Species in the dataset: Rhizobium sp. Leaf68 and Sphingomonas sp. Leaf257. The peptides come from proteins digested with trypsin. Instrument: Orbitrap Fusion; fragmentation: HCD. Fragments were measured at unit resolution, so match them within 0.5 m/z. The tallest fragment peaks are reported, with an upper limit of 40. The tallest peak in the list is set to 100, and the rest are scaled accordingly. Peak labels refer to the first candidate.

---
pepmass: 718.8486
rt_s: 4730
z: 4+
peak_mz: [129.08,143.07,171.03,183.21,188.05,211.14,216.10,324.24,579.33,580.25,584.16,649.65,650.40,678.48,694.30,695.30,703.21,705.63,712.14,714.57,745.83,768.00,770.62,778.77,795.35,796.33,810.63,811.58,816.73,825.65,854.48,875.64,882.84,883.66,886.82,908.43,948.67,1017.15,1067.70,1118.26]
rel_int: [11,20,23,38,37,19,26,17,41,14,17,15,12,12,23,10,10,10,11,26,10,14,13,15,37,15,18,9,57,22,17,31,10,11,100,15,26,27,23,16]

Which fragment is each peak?
y23+++ 886.82, y21+++ 816.73, y4 579.33, y6 795.35, a2 188.05, y17++ 1017.15, y16++ 948.67, b2 216.10, precursor-H2O++++ 714.57, y5 694.30, y18++ 1067.70, y14++ 825.65, y22+++ 854.48, y19++ 1118.26, y7 908.43, y20+++ 778.77, y6 13C 796.33, y4 13C 580.25, y17+++ 678.48, y18+++ 712.14, y19+++ 745.83, y15++ 882.84, y5 13C 695.30

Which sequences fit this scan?
1. NTPILVTTHMDDRGNGIEITDFC[Carbamidomethyl]PR, very strong, 99%

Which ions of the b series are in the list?
b2.

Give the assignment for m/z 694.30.
That peak, m/z 694.30, is y5: the last 5 residues (DFCPR), charge 1+.

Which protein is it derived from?
Glucoamylase (NS258_12595, A0A147J7D5, Sphingomonas sanguinis), residues 70 to 94 (other genes whose proteins hold it: 4).

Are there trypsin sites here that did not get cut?
The peptide has 1, after R13.